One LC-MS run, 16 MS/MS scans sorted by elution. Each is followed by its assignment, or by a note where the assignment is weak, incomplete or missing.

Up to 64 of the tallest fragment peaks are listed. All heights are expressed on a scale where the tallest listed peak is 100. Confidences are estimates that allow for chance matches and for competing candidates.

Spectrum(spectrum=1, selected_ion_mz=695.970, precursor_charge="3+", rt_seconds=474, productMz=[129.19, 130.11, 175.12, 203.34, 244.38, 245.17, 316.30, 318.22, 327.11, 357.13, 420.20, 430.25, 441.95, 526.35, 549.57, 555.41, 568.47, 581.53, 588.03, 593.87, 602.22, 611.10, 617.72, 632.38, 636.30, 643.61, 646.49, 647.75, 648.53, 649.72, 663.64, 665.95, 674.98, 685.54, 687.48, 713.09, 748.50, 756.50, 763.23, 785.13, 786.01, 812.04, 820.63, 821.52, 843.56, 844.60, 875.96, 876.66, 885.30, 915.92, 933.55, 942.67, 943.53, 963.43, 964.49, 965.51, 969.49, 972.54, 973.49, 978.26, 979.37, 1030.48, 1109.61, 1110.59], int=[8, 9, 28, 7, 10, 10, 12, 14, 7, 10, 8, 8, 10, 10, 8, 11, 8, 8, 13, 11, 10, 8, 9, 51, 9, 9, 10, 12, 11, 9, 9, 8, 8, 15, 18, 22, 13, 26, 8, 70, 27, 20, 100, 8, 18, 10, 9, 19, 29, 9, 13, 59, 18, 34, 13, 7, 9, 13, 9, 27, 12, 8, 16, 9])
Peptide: MADEAGSEADHEGTHSTK[Carbamidomethyl]R
Match confidence: 50%
Close rivals: MADEAGSEADHEGTH[Carbamidomethyl]STKR (prob. 20%)
Ion assignments (first sequence):
ion	m/z
y1 or a2	175.12
b2	203.34
b3	318.22
y9^2	555.41
y5	685.54
y12^2	713.09
y13^2	756.50
y14^2	785.13
y15^2	820.63
y7	843.56
y7 M+1	844.60
y16^2	885.30
y17^2	942.67
y8	972.54
y8 M+1	973.49
y18^2	978.26
y9	1109.61
y9 M+1	1110.59

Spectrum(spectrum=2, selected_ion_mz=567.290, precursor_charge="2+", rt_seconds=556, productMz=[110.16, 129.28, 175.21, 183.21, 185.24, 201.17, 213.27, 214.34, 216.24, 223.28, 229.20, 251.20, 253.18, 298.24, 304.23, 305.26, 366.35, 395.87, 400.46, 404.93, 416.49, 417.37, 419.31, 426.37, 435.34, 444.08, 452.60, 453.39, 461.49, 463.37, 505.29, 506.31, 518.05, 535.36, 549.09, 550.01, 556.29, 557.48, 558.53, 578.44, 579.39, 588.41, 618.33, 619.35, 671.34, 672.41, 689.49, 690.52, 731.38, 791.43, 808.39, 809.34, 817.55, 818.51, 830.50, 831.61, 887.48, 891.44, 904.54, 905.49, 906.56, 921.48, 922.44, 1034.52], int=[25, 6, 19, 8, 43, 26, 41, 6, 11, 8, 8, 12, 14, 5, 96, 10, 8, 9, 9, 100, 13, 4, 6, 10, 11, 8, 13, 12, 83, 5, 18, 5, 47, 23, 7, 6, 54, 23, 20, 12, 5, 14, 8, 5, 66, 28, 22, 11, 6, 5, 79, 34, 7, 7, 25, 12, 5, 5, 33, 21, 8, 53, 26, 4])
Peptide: VLLHDHDER
Match confidence: 99%
Formula: C48H76N16O16
Explained intensity: 69%
Protein match: Aminoacylase-1 (ACY1, Q03154)
Protein's organism: Homo sapiens
Ion assignments:
ion	m/z
imm. H	110.16
y1	175.21
a2	185.24
b2	213.27
a3	298.24
y2	304.23
y6-H2O^2	395.87
y6^2	404.93
y3	419.31
a4	435.34
y7^2	461.49
b4	463.37
y8^2	518.05
y4	556.29
y4 M+1	557.48
b5	578.44
b5 M+1	579.39
y5	671.34
y5 M+1	672.41
y6-NH3	791.43
y6	808.39
y6 M+1	809.34
b7	830.50
b7 M+1	831.61
y7	921.48
y7 M+1	922.44
y8	1034.52

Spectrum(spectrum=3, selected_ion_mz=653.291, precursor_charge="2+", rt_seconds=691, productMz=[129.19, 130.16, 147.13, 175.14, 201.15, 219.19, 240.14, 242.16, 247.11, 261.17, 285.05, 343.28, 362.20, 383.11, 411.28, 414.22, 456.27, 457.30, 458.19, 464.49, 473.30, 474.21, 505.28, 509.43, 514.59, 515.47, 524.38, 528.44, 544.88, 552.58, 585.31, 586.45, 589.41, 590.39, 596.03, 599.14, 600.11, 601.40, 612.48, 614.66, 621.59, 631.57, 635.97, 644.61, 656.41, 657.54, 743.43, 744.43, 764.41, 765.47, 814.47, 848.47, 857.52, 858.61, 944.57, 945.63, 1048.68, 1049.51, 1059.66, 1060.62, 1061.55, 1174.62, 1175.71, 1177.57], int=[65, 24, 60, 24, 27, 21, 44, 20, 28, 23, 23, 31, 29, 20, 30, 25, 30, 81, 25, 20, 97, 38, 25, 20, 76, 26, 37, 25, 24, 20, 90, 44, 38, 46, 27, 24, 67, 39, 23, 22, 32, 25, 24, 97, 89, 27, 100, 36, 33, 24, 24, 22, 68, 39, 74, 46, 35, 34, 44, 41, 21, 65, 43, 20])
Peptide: MN[Deamidated]DSNSAGAGGPVK
Match confidence: 98%
Formula: C51H84N16O22S
Explained intensity: 49%
Protein match: Ras-related protein Rab-8B (RAB8B, Q92930)
Protein's organism: Homo sapiens
Ion assignments:
ion	m/z
y1-H2O	129.19
y1	147.13
a2	219.19
b2	247.11
y3	343.28
b3	362.20
y5	457.30
y5 M+1	458.19
y6	528.44
y7	585.31
y7 M+1	586.45
precursor-H2O^2	644.61
y8	656.41
y8 M+1	657.54
y9	743.43
y9 M+1	744.43
y10	857.52
y10 M+1	858.61
y11	944.57
y11 M+1	945.63
y12	1059.66
y13	1174.62
y13 M+1	1175.71

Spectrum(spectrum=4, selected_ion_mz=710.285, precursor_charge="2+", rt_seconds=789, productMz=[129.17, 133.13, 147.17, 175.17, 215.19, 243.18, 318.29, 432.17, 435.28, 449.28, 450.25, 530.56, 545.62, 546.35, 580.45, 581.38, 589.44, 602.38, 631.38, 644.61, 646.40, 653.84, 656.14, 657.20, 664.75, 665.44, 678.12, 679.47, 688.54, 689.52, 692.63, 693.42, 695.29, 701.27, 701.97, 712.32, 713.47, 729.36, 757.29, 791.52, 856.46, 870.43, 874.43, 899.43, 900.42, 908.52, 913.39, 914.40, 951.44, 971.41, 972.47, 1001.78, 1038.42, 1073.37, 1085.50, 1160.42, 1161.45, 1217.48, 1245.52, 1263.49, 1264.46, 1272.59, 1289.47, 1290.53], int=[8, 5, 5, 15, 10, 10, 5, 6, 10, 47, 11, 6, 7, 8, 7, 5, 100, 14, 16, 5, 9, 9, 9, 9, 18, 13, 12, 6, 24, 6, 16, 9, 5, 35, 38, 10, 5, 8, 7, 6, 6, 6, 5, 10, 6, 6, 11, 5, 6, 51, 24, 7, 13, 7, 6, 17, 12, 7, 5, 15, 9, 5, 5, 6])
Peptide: no confident match

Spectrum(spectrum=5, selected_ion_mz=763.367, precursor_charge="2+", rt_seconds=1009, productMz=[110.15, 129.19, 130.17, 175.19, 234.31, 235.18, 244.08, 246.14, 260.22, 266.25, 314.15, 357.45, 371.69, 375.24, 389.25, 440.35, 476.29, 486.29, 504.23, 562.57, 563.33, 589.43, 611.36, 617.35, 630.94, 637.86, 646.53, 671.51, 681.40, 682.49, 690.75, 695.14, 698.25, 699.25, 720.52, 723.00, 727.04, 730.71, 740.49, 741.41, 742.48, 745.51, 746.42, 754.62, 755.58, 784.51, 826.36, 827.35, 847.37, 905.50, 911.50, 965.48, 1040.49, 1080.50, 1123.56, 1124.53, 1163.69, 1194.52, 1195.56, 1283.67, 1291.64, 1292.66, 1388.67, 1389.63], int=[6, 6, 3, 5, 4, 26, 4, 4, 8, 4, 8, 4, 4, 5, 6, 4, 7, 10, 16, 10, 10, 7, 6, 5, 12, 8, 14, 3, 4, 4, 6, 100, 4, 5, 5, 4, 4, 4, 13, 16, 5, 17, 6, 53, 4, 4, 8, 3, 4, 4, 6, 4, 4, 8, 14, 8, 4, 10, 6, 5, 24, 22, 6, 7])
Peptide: HPPAPAEPSSDLASK plus a sodium ion in place of a proton (+21.982 Da), site not determined
Match confidence: 90%
Protein match: Ribosome-binding protein 1 (RRBP1, Q9P2E9)
Protein's organism: Homo sapiens
Ion assignments:
ion	m/z
y1-H2O	129.19
y2	234.31
b2	235.18
b3-H2O	314.15
a4	375.24
b10^2	486.29
y11^2	562.57
y13^2	646.53
y14^2	695.14
precursor-H2O^2	754.62
y8	826.36
y8 M+1	827.35
a11	1080.50
y11	1123.56
y11 M+1	1124.53
y12	1194.52
y12 M+1	1195.56
y13	1291.64
b13	1292.66
y14	1388.67

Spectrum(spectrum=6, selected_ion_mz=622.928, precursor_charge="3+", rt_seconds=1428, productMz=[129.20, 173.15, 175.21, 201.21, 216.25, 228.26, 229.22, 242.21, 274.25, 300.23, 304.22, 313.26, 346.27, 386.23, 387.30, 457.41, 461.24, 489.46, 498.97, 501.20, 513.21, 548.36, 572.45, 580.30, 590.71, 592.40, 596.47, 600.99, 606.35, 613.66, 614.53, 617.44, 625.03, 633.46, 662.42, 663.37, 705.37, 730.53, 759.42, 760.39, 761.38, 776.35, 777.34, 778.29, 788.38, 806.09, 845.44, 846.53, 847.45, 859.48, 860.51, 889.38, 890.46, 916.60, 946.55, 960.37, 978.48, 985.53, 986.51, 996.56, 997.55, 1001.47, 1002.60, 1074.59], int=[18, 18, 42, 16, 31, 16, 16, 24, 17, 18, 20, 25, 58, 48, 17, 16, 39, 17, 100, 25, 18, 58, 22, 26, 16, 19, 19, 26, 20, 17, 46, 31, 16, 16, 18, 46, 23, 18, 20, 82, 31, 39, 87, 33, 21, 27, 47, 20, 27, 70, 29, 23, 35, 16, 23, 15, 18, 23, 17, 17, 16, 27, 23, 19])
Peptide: GDTPSSC[Carbamidomethyl]C[Carbamidomethyl]IINNSN[Deamidated]GNR
Match confidence: 98%
Formula: C70H115N25O31S2
Explained intensity: 22%
Protein match: Ketohexokinase (KHK, P50053)
Protein's organism: Homo sapiens
Ion assignments:
ion	m/z
b2	173.15
y1	175.21
b3	274.25
y3	346.27
y4	461.24
y5	548.36
y6	662.42
b7 or y12^2	705.37
y7-NH3	759.42
y7	776.35
y8	889.38
b9	978.48
y9-NH3	985.53
y9-NH3 M+1	986.51

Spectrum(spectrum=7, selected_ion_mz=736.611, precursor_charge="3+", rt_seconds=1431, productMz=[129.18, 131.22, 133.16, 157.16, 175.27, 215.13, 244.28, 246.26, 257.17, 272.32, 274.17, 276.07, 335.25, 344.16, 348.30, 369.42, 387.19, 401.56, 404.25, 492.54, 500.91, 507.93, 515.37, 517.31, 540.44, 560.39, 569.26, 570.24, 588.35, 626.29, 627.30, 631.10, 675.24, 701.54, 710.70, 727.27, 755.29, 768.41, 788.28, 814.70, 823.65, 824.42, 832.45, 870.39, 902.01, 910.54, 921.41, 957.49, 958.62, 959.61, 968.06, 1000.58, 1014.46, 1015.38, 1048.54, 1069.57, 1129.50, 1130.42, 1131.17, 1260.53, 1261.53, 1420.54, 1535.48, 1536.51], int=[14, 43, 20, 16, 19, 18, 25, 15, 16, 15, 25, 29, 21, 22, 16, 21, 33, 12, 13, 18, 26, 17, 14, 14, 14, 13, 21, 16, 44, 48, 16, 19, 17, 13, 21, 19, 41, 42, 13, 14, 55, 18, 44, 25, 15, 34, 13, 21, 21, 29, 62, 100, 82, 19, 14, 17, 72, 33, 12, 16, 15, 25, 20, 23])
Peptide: LC[Carbamidomethyl]N[Deamidated]GVQDC[Carbamidomethyl]MDGSDEGPHC[Carbamidomethyl]R
Match confidence: 98%
Formula: C83H130N28O35S4
Explained intensity: 56%
Protein match: Prolow-density lipoprotein receptor-related protein 1 (LRP1, Q07954)
Protein's organism: Homo sapiens
Ion assignments:
ion	m/z
y1-H2O	157.16
y1	175.27
a2	246.26
b2	274.17
y2	335.25
y9^2	507.93
a5	517.31
b9^2	540.44
y4	569.26
y15^3	588.35
y5	626.29
y5 M+1	627.30
y11^2	631.10
y12^2	710.70
b13^2	727.27
y6	755.29
y13^2	768.41
b7	788.28
y14^2	832.45
y7	870.39
y16^2	910.54
y8	957.49
y17^2	968.06
y9	1014.46
y9 M+1	1015.38
y10	1129.50
y10 M+1	1130.42
y11	1260.53
y11 M+1	1261.53
y12	1420.54
y13	1535.48
y13 M+1	1536.51

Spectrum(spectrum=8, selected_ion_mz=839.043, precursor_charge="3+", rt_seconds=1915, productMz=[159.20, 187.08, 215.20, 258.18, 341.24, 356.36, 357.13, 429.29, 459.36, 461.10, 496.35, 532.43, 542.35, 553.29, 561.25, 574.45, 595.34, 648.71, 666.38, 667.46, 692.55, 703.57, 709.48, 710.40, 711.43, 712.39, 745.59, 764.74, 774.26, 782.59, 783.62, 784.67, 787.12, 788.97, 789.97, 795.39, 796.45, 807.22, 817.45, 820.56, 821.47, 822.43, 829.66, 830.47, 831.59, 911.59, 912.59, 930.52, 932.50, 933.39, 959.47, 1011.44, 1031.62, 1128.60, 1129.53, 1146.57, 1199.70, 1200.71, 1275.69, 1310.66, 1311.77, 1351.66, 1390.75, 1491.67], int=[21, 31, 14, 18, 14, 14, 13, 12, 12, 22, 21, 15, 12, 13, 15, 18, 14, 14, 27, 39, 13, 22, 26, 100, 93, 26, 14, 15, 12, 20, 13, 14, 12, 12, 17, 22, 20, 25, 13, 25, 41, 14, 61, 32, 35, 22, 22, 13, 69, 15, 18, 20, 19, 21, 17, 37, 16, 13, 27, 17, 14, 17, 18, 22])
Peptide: GEAASGSGAELQEQAGC[Carbamidomethyl]EAPEAAAPR with an M+1 precursor
Match confidence: 85%
Formula: C100H160N32O42S
Explained intensity: 19%
Protein match: Protein FAM8A1 (FAM8A1, Q9UBU6)
Protein's organism: Homo sapiens
Ion assignments:
ion	m/z
a2	159.20
b2	187.08
b3	258.18
y7^2	356.36
b7-H2O	542.35
y8	782.59
y8 M+1	783.62
b10	817.45
y9	911.59
b11	930.52
y11	1128.60
y11 M+1	1129.53
y12	1199.70
y12 M+1	1200.71
y13-NH3	1310.66
y13-NH3 M+1	1311.77

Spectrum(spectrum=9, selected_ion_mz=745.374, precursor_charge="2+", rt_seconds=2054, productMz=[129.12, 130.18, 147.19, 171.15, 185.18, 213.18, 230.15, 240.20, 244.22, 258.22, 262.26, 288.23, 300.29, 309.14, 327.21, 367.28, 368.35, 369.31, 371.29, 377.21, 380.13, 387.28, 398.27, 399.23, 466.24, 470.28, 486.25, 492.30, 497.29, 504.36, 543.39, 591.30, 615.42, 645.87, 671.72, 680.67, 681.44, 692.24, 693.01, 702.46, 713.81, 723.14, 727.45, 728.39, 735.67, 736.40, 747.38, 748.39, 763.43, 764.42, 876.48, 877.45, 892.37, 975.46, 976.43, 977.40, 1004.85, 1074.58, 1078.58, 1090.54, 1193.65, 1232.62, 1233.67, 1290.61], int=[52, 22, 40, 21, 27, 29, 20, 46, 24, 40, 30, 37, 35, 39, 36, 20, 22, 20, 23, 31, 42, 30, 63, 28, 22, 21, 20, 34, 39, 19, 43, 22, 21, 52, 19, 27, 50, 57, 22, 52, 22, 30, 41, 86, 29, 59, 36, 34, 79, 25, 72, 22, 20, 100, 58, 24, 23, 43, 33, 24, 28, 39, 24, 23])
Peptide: EQSAVVLATVDN[Deamidated]DK
Match confidence: 99%
Formula: C62H104N16O26
Explained intensity: 48%
Protein match: Regucalcin (RGN, Q15493)
Protein's organism: Homo sapiens
Ion assignments:
ion	m/z
y1-H2O	129.12
y1	147.19
a2	230.15
b2-H2O	240.20
y2-H2O	244.22
b2	258.22
y2	262.26
b3-H2O	327.21
y3	377.21
b4-H2O	398.27
y4	492.30
b5-H2O	497.29
y5	591.30
y6	692.24
b7	727.45
precursor-H2O^2	736.40
y7	763.43
y7 M+1	764.42
y8	876.48
y8 M+1	877.45
y9	975.46
y9 M+1	976.43
y10	1074.58
y12	1232.62
y12 M+1	1233.67

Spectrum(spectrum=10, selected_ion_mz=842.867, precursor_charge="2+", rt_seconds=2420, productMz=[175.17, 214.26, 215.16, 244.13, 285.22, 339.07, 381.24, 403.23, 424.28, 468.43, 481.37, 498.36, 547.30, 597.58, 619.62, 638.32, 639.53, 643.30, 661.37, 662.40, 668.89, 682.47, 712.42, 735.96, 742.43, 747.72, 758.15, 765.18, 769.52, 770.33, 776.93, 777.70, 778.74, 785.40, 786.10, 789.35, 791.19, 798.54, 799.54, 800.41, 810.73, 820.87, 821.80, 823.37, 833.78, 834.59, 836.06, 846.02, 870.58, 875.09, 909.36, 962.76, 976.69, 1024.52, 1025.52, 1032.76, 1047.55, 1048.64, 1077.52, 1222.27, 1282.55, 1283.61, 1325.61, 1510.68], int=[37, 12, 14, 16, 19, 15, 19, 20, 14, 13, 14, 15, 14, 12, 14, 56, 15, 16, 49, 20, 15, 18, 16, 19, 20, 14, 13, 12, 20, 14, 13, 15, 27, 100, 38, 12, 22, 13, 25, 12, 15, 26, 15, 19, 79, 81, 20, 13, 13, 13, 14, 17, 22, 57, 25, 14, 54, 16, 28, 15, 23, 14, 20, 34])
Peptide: DVQGTDASLDEELDR with a sodium ion in place of a proton (+21.982 Da); the site is not settled
Match confidence: 90%
Protein match: Stomatin-like protein 2, mitochondrial (STOML2, Q9UJZ1)
Protein's organism: Homo sapiens
Ion assignments:
ion	m/z
y1	175.17
b2	215.16
y3	403.23
b6	638.32
y11^2 or y5-H2O	643.30
y5	661.37
y5 M+1	662.40
y13^2	735.96
y14^2	785.40
precursor-H2O^2	833.78
b9	909.36
b10	1024.52
b10 M+1	1025.52
y9	1047.55
y9 M+1	1048.64
b12	1282.55
b12 M+1	1283.61
y12-NH3	1325.61
b14	1510.68

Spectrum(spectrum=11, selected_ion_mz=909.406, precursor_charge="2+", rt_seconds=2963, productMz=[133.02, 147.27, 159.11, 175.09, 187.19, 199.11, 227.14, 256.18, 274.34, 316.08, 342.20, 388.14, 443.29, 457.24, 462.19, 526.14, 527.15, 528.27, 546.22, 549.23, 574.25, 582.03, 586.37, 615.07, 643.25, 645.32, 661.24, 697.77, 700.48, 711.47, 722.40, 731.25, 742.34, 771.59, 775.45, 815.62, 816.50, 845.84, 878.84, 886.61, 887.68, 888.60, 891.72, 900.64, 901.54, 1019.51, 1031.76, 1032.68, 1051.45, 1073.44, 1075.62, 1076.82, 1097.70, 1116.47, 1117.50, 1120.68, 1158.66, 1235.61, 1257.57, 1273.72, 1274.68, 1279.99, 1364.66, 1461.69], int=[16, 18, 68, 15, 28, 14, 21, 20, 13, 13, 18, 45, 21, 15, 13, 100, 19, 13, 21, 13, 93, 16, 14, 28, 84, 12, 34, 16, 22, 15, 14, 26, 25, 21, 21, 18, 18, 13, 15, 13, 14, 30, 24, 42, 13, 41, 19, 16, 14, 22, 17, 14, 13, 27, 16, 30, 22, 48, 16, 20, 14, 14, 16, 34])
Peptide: SVGDGETVEFDVVEGEK plus a sodium ion in place of a proton (+21.982 Da), site not determined
Match confidence: 90%
Ion assignments:
ion	m/z
y1	147.27
a2	159.11
b2	187.19
y4	462.19
y7	775.45
precursor-H2O^2	900.64
y9	1073.44
b11	1158.66
b12	1257.57
y11	1273.72
y11 M+1	1274.68

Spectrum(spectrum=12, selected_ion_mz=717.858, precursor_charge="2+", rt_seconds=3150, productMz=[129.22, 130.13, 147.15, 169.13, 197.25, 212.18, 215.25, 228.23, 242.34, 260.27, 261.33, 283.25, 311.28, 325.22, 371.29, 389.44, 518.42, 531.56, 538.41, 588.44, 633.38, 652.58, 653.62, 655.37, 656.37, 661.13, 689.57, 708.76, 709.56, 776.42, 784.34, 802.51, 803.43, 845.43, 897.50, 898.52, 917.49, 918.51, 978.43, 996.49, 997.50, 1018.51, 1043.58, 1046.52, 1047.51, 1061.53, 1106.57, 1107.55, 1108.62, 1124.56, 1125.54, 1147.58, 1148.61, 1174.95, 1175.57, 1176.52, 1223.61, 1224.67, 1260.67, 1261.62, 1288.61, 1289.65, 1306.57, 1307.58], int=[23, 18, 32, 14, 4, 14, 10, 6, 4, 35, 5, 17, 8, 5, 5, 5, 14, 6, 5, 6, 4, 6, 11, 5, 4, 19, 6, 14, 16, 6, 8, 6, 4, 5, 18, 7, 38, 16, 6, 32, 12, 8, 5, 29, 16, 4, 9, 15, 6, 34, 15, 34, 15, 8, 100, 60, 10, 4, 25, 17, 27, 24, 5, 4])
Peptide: GGPVQVLEDEELK with a sodium ion in place of a proton (+21.982 Da); the site is not settled
Match confidence: 90%
Protein match: Methanethiol oxidase (SELENBP1, Q13228)
Protein's organism: Homo sapiens
Ion assignments:
ion	m/z
y1-H2O	129.22
y1	147.15
b3	212.18
y2-H2O	242.34
y2	260.27
a4	283.25
b4	311.28
y3-H2O	371.29
y3	389.44
y4	518.42
b6	538.41
y11^2	661.13
y12^2	689.57
precursor-H2O^2	708.76
y6	784.34
b8	802.51
y7	897.50
y7 M+1	898.52
b9	917.49
b9 M+1	918.51
y8-H2O	978.43
y8	996.49
y8 M+1	997.50
a10	1018.51
b10	1046.52
b10 M+1	1047.51
y9-H2O	1106.57
y9-NH3	1107.55
y9-NH3 M+1	1108.62
y9	1124.56
y9 M+1	1125.54
a11	1147.58
b11	1175.57
b11 M+1	1176.52
y10	1223.61
y10 M+1	1224.67
a12	1260.67
b12	1288.61
b12 M+1	1289.65

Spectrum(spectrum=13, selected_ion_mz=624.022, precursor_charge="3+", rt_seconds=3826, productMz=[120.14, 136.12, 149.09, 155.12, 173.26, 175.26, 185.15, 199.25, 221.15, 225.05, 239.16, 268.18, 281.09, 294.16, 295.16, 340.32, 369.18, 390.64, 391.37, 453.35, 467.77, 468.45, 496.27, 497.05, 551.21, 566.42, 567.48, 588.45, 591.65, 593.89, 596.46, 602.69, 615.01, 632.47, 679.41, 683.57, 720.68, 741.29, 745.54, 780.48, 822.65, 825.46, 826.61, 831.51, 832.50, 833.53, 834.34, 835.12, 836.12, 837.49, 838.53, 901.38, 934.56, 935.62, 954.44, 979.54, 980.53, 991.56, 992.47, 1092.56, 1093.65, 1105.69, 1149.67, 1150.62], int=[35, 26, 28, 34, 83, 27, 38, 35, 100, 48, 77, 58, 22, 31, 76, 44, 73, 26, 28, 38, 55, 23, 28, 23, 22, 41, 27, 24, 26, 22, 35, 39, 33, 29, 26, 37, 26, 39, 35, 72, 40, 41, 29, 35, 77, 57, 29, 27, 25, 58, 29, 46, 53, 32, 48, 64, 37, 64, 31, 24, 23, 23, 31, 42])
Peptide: SIPNQLLLGPGPSNLPPR
Match confidence: 99%
Formula: C84H140N24O24
Explained intensity: 23%
Protein match: Alanine--glyoxylate aminotransferase (AGXT, P21549)
Protein's organism: Homo sapiens
Ion assignments:
ion	m/z
y1	175.26
y3^2	185.15
y3	369.18
y9^2	467.77
y10^2	496.27
y5	596.46
y7	780.48
y8	837.49
y8 M+1	838.53
y9	934.56
y9 M+1	935.62
y10	991.56
y10 M+1	992.47

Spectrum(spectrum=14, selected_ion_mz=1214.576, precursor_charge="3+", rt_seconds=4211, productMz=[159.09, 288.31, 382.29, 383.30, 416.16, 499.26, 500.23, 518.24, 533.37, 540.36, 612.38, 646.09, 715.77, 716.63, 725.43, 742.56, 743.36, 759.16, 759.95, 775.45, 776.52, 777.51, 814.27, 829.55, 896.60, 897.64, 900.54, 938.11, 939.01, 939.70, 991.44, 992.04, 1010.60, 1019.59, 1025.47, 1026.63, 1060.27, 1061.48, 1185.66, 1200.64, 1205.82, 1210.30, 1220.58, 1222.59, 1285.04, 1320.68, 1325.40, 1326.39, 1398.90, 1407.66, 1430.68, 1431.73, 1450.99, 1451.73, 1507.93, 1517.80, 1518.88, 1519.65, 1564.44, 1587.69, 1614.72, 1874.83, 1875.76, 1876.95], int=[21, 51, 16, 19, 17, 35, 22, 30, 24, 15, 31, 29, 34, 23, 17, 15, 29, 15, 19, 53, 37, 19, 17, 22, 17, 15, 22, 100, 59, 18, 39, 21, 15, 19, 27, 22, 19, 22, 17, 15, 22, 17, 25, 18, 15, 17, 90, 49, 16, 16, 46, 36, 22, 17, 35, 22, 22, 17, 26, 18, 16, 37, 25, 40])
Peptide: NN[Deamidated]WTLLSYPGAGHLIEPPYSPLC[Carbamidomethyl]C[Carbamidomethyl]ASTTHDLR
Match confidence: 50%
Close rivals: N[Deamidated]NWTLLSYPGAGHLIEPPYSPLC[Carbamidomethyl]C[Carbamidomethyl]ASTTHDLR (prob. 40%)
Protein match: Bile acid-CoA:amino acid N-acyltransferase (BAAT, Q14032)
Protein's organism: Homo sapiens
Ion assignments (first sequence):
ion	m/z
imm. W	159.09
y2	288.31
b3	416.16
b4-H2O	499.26
y4	540.36
b5-H2O	612.38
y12^2	715.77
b6-H2O	725.43
b6	743.36
y7	829.55
y8	900.54
y16^2	938.11
b11-H2O	1200.64
y10	1220.58
y24^2	1325.40
y12	1430.68
y12 M+1	1431.73
b26^2	1450.99
y13	1517.80
y13 M+1	1518.88
y16	1874.83
y16 M+1	1875.76

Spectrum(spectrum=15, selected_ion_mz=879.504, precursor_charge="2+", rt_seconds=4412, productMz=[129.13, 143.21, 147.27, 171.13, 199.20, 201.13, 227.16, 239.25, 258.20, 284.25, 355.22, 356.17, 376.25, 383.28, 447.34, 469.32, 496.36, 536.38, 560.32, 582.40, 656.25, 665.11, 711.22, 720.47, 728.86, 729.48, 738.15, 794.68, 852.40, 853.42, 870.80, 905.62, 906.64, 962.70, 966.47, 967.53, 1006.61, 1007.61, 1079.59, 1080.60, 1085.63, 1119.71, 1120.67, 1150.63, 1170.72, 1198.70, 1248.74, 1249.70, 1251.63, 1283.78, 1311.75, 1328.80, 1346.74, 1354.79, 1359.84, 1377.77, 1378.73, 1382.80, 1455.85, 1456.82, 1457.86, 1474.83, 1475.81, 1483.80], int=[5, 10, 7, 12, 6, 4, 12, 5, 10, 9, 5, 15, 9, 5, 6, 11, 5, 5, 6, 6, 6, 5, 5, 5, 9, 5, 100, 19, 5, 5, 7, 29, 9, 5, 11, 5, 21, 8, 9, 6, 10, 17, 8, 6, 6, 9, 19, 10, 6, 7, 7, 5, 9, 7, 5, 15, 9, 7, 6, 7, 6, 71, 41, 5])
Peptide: no confident match

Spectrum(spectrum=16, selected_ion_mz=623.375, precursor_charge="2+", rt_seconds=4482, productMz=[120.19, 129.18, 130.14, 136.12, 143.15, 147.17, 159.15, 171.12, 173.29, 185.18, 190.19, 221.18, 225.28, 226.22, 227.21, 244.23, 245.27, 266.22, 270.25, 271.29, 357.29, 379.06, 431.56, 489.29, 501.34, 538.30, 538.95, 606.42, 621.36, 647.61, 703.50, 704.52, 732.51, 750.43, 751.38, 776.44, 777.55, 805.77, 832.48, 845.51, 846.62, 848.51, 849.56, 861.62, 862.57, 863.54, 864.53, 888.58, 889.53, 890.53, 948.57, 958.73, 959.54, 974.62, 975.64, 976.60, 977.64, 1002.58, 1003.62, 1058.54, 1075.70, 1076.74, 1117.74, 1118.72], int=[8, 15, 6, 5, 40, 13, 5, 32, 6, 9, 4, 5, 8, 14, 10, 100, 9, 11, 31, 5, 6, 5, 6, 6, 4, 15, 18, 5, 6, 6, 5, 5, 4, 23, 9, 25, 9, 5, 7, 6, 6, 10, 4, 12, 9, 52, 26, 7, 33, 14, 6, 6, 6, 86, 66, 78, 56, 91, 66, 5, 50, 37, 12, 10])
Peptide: GIVLLEELLPK + a sodium ion in place of a proton (+21.982 Da) (site open)
Match confidence: 90%
Protein match: Mitochondrial fission 1 protein (FIS1, Q9Y3D6)
Protein's organism: Homo sapiens
Ion assignments:
ion	m/z
y1-H2O	129.18
a2	143.15
y1	147.17
b2	171.12
y2-H2O	226.22
y2	244.23
b3	270.25
y3	357.29
y9^2	538.30
y6-H2O	732.51
y6	750.43
y6 M+1	751.38
b7	776.44
b7 M+1	777.55
y7-H2O	845.51
y7	863.54
y7 M+1	864.53
b8	889.53
b8 M+1	890.53
y8-H2O	958.73
y8-NH3	959.54
y8	976.60
y8 M+1	977.64
b9	1002.58
b9 M+1	1003.62
y9	1075.70
y9 M+1	1076.74

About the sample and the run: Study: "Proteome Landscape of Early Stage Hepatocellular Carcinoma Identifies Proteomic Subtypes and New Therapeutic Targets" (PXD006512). The sample was prepared from Homo sapiens. The proteins had been digested by trypsin. Acquired on Orbitrap Fusion with HCD. Fragment tolerance: 0.5 m/z.